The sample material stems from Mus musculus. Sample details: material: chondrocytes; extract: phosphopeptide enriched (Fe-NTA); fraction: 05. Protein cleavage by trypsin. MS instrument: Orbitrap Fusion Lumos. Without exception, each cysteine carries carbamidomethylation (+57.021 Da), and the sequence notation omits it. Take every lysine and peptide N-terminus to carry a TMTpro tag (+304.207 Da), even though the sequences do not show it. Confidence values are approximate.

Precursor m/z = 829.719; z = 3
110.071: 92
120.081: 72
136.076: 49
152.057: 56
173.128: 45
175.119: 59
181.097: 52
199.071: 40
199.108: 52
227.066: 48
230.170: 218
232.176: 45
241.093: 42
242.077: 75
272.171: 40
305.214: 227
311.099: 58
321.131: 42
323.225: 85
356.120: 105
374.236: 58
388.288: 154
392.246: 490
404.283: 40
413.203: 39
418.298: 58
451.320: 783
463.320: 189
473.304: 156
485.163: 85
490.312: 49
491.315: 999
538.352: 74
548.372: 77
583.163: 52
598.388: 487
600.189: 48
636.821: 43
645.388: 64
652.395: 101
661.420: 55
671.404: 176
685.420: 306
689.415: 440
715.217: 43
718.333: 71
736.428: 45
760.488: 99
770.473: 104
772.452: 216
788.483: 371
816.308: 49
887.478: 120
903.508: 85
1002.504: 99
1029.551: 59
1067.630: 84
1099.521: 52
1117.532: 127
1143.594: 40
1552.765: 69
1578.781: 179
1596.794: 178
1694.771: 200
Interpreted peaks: [(451.320, "y1 +K"), (598.388, "y2 +F"), (685.420, "y3 +S"), (772.452, "y4 +S"), (887.478, "y5 +D"), (1002.504, "y6 +D"), (1117.532, "y7 +D"), (392.246, "b1 +S"), (491.315, "b2 +V"), (689.415, "b4 +PT"), (788.483, "b5 +V"), (903.508, "b6 +D"), (1099.521, "y7-H2O"), (473.304, "b2-H2O"), (671.404, "b4-H2O"), (770.473, "b5-H2O"), (1029.551, "b8-H3PO4"), (1143.594, "b9-H3PO4"), (463.320, "a2"), (661.420, "a4"), (760.488, "a5"), (181.097, "PT-H2O internal"), (199.108, "PT internal"), (413.203, "PTVD internal"), (120.081, "immonium F"), (305.214, "tag ion")]
ID: SVPTVDS[+79.9663]GNEDDDSSFK
Match confidence: secure, 99%
Modified residues: phosphorylation on S7 | Elemental formula: C89[13C]14H162N21[15N]4O43P | Cleavages seen: 12 of 16 | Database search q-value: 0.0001 | Species: Mus musculus